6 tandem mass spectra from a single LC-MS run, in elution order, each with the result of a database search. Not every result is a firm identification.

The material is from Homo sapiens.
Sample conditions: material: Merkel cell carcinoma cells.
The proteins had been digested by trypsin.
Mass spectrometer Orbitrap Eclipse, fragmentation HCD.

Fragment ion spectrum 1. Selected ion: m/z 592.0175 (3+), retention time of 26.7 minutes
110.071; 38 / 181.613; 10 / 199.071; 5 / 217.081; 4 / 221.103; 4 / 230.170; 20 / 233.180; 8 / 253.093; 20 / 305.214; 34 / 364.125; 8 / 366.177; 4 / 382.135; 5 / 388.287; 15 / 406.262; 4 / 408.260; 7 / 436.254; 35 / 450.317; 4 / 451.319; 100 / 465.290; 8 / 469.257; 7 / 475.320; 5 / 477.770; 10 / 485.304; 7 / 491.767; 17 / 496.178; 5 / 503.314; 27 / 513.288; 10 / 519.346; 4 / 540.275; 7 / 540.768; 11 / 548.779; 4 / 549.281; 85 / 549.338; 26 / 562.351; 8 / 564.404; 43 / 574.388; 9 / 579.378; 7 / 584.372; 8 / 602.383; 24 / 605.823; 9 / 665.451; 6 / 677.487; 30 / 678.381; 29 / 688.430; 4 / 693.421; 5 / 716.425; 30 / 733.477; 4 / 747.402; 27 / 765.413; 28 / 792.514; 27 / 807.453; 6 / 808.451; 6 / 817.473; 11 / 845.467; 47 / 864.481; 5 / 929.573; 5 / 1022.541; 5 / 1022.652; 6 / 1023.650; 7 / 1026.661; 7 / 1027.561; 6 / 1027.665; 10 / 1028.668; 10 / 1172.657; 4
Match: (+304.21)-PTVNEHDLLK(+304.21)
Probability correct: 99%
Other possibilities: none
Source protein: Vacuolar protein sorting-associated protein 4B (VPS4B, O75351)
Order not fixed by the main ion series: P1-T2
Ion assignments:
Imm-H 110.071
int. HD 253.093
tag ion 305.214
int. EHD-H2O 364.125
int. HDL 366.177
int. EHD 382.135
y1 451.319
y5(2+) 465.290
a2 475.320
b2-H2O 485.304
b6(2+) 491.767
int. NEHD 496.178
b2 503.314
b7-H2O(2+) 540.275
b7-NH3(2+) 540.768
b7(2+) 549.281
y2 564.404
a3 574.388
b3-H2O 584.372
b3 602.383
b8(2+) 605.823
y3 677.487
y9-NH3(2+) 678.381
a4 688.430
b4 716.425
y4 792.514
a5 817.473
b5 845.467
y5 929.573
y7 1172.657

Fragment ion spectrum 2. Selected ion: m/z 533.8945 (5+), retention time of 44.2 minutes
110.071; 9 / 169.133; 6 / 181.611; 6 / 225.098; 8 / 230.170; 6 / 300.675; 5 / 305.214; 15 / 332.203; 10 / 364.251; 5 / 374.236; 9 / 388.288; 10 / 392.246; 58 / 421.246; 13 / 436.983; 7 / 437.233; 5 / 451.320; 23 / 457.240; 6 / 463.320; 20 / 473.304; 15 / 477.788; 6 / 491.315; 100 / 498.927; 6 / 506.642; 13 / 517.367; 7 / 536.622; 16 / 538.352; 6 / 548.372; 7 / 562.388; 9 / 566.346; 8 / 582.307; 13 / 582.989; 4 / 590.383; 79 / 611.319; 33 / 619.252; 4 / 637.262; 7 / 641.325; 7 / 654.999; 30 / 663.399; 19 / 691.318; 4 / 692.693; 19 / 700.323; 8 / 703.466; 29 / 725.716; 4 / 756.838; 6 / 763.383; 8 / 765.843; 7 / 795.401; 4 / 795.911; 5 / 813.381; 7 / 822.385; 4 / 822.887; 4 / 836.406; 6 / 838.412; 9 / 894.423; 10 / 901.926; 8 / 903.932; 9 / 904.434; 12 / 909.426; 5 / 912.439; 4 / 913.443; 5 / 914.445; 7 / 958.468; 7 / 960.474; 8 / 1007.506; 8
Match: (+304.21)-SVVLMSHLGRPDGVPMPDK(+304.21) with a sodium ion in place of a proton (+21.982 Da) (unlocalised)
Probability correct: 90%
Other possibilities: none
Source protein: Phosphoglycerate kinase 1 (PGK1, P00558)
Ion assignments:
Imm-H 110.071
int. SH 225.098
tag ion 305.214
y3(2+) 332.203
a1 364.251
b1 392.246
y1 451.320
a2 463.320
b2-H2O 473.304
b2 491.315
y11(3+) 498.927
y12(3+) 536.622
a3 562.388
y2 566.346
y13(3+) 582.307
b3 590.383
y14(3+) 611.319
int. PD(+21.98)GVPM 619.252
y9(2+) 641.325
y15(3+) 654.999
y3 663.399
y16(3+) 692.693
b4 703.466
y17(3+) 725.716
y12-NH3(2+) 795.911

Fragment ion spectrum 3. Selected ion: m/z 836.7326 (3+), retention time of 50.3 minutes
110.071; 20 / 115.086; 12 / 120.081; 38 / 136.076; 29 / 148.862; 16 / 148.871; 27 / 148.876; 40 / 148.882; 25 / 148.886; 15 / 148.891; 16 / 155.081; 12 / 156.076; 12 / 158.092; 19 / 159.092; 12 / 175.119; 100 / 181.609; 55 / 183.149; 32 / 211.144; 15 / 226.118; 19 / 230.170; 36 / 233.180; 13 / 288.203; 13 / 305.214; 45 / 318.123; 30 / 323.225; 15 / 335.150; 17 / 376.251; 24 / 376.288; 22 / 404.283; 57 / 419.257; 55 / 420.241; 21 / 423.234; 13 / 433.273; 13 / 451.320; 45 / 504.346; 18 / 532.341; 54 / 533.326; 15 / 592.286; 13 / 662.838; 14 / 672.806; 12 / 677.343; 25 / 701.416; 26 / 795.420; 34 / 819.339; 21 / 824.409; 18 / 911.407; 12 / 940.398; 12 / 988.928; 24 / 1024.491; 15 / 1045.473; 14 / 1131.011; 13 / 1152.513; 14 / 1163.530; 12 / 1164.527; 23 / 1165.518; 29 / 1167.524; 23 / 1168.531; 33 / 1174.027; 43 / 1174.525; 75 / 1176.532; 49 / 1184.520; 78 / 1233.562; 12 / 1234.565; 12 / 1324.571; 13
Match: (+304.21)-NLPIENTTDC(+57.02)LSTMASVC(+57.02)R + a sodium ion in place of a proton (+21.982 Da) (site open)
Probability correct: 90%
Other possibilities: none
Source protein: CYFIP-related Rac1 interactor B (CYRIB, Q9NUQ9)
Ion assignments:
y1-NH3 158.092
y1 175.119
tag ion 305.214
y2-NH3 318.123
y2 335.150
b1 419.257
a2 504.346
b2 532.341
y5 592.286
y14(2+) 819.339
y8 911.407
y16(2+) 940.398
y17(2+) 988.928
y9 1024.491
y18(2+) 1045.473
y10 1184.520

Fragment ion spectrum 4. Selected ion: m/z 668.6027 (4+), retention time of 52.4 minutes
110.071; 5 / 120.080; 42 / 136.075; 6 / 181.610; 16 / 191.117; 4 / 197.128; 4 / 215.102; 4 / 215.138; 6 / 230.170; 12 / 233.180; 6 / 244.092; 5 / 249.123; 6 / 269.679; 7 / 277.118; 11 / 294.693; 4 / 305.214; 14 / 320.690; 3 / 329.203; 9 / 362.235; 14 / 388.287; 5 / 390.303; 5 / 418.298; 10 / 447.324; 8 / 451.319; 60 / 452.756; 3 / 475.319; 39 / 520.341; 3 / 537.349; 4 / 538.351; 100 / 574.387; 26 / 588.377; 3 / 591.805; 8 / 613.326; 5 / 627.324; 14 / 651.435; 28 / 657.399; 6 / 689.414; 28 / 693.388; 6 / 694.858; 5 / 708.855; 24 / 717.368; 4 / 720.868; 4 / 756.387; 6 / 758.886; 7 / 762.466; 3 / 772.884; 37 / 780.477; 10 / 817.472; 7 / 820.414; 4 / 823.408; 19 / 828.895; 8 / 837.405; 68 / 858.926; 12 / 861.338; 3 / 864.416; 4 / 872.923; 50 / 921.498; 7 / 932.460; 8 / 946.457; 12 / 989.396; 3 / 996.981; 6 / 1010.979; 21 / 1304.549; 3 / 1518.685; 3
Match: (+304.21)-GIVDQSQQAYQEAFEISK(+304.21), carrying a sodium ion in place of a proton (+21.982 Da) at an undetermined site
Probability correct: 90%
Other possibilities: none
Source protein: 14-3-3 protein zeta/delta (YWHAZ, P63104)
Ion assignments:
Imm-F 120.080
Imm-Y 136.075
int. VD 215.102
int. DQ 244.092
int. FE-CO 249.123
y2(2+) 269.679
int. FE 277.118
tag ion 305.214
b1 362.235
a2 447.324
y1 451.319
b2 475.319
y2-H2O 520.341
y2 538.351
b3 574.387
y3 651.435
b4 689.414
y9(2+) 720.868
y10(2+) 756.387
y4-H2O 762.466
y4 780.477
b5 817.472
y11(2+) 820.414

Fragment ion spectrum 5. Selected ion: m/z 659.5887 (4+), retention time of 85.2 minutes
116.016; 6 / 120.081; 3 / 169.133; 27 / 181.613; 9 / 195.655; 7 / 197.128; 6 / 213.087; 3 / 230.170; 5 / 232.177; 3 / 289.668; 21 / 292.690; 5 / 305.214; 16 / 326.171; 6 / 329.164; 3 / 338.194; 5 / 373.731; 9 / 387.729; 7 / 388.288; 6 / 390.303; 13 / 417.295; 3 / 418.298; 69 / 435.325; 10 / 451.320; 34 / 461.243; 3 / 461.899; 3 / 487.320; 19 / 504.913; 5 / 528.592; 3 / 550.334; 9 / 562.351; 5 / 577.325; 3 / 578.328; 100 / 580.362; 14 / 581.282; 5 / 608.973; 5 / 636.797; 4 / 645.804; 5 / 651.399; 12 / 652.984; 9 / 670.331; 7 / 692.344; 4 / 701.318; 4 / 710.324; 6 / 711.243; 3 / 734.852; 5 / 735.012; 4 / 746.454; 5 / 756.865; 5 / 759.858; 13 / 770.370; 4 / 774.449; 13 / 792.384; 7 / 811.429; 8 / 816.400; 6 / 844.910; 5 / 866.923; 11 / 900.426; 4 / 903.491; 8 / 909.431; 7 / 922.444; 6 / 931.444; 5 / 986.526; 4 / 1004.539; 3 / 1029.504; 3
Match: unassigned

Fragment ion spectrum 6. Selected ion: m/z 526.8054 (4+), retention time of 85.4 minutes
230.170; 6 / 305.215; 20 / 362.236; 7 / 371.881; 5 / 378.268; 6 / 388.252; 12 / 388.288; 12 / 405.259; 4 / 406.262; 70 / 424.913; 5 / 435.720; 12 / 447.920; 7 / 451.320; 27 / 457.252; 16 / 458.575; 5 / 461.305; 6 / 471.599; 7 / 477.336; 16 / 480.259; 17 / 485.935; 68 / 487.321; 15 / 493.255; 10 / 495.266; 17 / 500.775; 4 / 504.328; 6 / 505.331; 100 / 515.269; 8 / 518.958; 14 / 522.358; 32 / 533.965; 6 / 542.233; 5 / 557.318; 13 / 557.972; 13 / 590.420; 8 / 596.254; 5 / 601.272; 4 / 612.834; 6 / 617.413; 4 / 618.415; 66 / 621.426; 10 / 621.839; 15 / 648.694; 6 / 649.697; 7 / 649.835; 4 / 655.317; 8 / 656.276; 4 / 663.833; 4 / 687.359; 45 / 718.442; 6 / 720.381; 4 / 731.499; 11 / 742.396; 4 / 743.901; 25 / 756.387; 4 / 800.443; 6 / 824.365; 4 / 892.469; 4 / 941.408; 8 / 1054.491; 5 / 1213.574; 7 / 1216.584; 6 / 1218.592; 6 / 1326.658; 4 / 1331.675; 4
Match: none found